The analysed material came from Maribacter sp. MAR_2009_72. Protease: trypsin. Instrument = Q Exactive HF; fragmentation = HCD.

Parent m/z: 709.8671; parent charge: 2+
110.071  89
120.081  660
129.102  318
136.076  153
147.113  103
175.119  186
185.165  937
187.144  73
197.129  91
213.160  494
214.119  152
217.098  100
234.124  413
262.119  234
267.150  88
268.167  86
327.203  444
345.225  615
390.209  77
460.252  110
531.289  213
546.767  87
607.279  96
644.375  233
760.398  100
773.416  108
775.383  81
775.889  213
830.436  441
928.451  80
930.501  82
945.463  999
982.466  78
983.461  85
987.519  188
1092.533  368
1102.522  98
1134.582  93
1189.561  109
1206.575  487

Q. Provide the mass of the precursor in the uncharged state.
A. With 1.00728 as the proton mass, (m/z − 1.00728) × 2 = 1417.720 Da.

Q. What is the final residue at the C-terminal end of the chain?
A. R = arginine.

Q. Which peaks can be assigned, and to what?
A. 175.12 y1 | 345.23 y3 | 460.25 y4 | 531.29 y5 | 644.38 y6 | 773.42 y7 | 830.44 y8 | 945.46 y9 | 1092.53 y10 | 546.77 y10^2+ | 1206.58 y11 | 213.16 b2 | 327.20 b3 | 185.17 a2 | 214.12 int VN | 234.12 int NF-CO | 262.12 int NF | 120.08 F immonium

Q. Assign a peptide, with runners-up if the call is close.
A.
  IVNFN(deam)GELADGLR (near certain, 99%)

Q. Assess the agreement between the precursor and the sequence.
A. Calc. m/z 709.8673, error -0.3 ppm.

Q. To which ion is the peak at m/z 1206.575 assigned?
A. m/z: 1206.575 | Ion: y11 | Description: the last 11 residues (NFNGELADGLR), charge 1+